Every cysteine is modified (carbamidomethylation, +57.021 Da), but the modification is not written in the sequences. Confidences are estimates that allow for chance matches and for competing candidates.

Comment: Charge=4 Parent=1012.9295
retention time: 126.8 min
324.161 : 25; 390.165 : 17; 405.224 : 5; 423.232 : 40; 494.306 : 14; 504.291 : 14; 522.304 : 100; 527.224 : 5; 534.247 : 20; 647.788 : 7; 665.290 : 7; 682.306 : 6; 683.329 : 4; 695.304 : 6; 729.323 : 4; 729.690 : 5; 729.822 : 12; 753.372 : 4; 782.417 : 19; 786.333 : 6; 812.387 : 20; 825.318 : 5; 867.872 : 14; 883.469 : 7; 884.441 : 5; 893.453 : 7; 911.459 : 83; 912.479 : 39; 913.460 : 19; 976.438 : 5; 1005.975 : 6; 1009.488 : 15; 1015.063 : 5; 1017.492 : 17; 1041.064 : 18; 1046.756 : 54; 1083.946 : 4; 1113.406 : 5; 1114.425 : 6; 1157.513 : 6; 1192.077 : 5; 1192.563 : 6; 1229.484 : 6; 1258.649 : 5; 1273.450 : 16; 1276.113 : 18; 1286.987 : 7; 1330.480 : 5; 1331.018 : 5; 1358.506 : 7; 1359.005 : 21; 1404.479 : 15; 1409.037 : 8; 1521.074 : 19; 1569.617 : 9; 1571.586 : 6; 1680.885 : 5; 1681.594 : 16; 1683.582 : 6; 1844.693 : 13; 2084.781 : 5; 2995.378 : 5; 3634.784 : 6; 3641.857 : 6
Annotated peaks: {"534.247": "y5", "665.290": "y6 +M", "825.318": "y7 +C", "1113.406": "y10 +NSS", "1273.450": "y11 +C", "1404.479": "y12 +M", "1681.594": "y14 +NY", "1844.693": "y15 +Y", "1358.506": "y23 2+", "1521.074": "y26 2+ +PEV", "1569.617": "y27 2+ +P", "1046.756": "y27 3+", "324.161": "b3 +HSV", "423.232": "b4 +V", "522.304": "b5 +V", "782.417": "b7 +PY", "911.459": "b8 +E", "405.224": "b4-H2O", "504.291": "b5-H2O", "893.453": "b8-H2O", "494.306": "a5", "883.469": "a8", "390.165": "int(PYE)", "1359.005": "y23 2+ isotope"}
Top candidate: HSVVVPYEPPEVGSDCTTIHYNYMCNSSCMGGMNR (fairly confident)
Mods: only the fixed ones | Monoisotopic mass: 4047.6777 Da | Matched intensity: 61% | Cleavages seen: 15 of 34 | Organism: Homo sapiens | Order not fixed by the main ion series: H1-V3, P6-Y7, P10-V12, G13-H20, N22-Y23, N26-S28, G31-R35

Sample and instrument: The material is from Homo sapiens. Sample conditions: strain: LoVo. The digest was prepared with trypsin. Fragment ions were generated by HCD.